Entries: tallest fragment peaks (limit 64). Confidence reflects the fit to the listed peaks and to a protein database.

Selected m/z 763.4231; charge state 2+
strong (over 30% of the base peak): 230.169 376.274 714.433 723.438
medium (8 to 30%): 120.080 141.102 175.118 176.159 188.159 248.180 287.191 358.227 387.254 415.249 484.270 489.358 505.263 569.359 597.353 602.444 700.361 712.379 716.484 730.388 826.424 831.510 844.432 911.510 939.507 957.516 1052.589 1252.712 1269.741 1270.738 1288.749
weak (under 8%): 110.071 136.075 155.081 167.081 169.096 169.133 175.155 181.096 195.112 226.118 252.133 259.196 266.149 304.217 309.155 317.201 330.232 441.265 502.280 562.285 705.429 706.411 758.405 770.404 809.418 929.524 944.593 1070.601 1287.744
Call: (tmt)-GQS(ph)LDNLIK(tmt) (very high)
Formula: C58[13C]8H115N14[15N]2O22P
Calculated mass: 1524.8319 Da
Error: -0.1 ppm
Cleavages seen: 8 of 8
Protein match: Sciellin (SCEL, O95171)
Protein's organism: Homo sapiens
Observed mass: 1524.832 Da
Stretches of unproven order: none
Interpreted peaks:
230.169: whole tag
259.196: a1
287.191: b1
376.274: y1
387.254: a2
415.249: b2
484.270: b3-H3PO4
489.358: y2
597.353: b4-H3PO4
602.444: y3
712.379: b5-H3PO4
714.433: precursor-H3PO4^2+
716.484: y4
826.424: b6-H3PO4
831.510: y5
939.507: b7-H3PO4
944.593: y6
1052.589: b8-H3PO4

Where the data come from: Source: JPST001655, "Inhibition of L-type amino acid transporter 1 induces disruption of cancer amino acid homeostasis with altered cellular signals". Organism: Homo sapiens. Sample conditions: material: biliary tract cancer cells; strain: KKU-213; time: 30 min; extract: Fe(III)-IMAC phosphopeptide enrichment. Proteins were proteolysed with trypsin. MS used: Q Exactive.